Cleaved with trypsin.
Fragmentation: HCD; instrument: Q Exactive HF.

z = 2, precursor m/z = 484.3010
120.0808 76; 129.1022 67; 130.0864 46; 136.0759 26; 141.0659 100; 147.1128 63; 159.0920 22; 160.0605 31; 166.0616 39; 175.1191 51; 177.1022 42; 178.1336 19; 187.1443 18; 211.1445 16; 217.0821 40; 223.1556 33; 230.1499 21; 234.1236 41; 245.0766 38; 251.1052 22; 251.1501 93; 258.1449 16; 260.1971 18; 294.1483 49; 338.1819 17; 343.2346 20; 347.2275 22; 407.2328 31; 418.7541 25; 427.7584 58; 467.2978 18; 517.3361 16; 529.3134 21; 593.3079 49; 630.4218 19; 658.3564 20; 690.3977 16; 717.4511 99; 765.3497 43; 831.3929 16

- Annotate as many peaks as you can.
  y1 +K 147.1128, y2 +L 260.1971, y3 +S 347.2275, y5 +GL 517.3361, y6 +L 630.4218, y7 +S 717.4511, y8(2+) +H 427.7584, b2 +LH 251.1501, b3 +S 338.1819, y1-H2O 129.1022, y1-NH3 130.0864, y8-H2O(2+) 418.7541, b7-H2O 690.3977, a2 223.1556, internal SLG 258.1449

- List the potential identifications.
  LHSLGLSLK - 99%

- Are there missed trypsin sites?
  No missed sites.

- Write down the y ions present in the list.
  y1, y2, y3, y5, y6, y7 and y8.

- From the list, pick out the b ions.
  b2 and b3.

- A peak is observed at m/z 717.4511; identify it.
  The identity of the m/z 717.4511 peak is y7: the last 7 residues (SLGLSLK), charge 1+.